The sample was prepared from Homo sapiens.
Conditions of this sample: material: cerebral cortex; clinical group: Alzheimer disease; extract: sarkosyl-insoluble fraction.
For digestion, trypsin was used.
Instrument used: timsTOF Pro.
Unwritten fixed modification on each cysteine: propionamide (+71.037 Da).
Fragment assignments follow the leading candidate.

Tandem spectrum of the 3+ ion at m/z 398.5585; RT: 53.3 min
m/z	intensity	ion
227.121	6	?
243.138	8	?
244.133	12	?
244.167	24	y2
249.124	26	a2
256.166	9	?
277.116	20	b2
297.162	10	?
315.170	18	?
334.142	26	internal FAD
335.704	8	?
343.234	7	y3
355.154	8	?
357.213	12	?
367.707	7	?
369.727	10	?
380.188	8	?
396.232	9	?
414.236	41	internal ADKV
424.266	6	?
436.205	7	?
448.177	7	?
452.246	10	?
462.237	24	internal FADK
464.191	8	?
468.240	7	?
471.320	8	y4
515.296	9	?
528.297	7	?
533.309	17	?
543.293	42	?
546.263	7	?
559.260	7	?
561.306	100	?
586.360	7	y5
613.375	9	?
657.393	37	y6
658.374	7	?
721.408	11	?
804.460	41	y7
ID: FELFADKVPK 99%
Formula: C58H88N12O15 | Calculated mass: 1192.6492 Da | Intensity explained: 40% | Cleavages seen: 7 of 9 | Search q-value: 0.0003 | From protein: Peptidyl-prolyl cis-trans isomerase A (PPIA, P62937) | Species: Homo sapiens